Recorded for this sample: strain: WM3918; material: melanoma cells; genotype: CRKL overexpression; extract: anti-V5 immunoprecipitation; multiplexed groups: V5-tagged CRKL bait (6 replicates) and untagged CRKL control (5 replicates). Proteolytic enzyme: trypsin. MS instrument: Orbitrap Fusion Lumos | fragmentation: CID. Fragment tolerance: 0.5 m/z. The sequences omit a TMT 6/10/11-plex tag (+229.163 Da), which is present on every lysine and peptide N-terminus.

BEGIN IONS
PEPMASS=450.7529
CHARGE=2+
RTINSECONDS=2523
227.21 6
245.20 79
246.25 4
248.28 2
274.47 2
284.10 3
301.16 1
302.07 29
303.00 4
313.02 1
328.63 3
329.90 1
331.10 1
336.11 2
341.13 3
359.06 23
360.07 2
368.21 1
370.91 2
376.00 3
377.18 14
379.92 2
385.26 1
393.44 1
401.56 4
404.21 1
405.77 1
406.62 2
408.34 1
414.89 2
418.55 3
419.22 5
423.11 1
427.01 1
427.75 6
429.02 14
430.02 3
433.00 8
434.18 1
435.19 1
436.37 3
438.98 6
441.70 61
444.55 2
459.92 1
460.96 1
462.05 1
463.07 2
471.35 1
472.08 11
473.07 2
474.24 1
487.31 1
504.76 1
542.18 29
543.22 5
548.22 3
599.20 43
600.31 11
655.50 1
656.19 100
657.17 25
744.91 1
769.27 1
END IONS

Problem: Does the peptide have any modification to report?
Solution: None.

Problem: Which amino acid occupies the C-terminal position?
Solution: Glutamate, written E.

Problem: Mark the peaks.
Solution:
ion	m/z
y_2+	245.20
y_3+	302.07
y_4+	359.06
y_5+	472.08
b_2+	429.02
b_3+	542.18
b_4+	599.20
b_5+	656.19
y_3-H2O+	284.10
y_4-H2O+	341.13
p-H2O++	441.70
y_4+ 13C	360.07
b_2+ 13C	430.02
y_5+ 13C	473.07
b_3+ 13C	543.22
b_5+ 13C	657.17

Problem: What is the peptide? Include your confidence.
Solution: AQLGGPE
ID confidence: 0.98
Runners-up: n/a

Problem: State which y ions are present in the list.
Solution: y2, y3, y4 and y5.

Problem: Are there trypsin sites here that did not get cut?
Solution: None.

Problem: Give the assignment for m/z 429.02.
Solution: m/z 429.02 corresponds to b_2+, i.e. the first 2 residues (AQ), charge 1+.

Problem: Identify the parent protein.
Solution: Peptide deformylase, mitochondrial (PDF, Q9HBH1), residues 85 to 91; it is shared, with other genes numbering 1.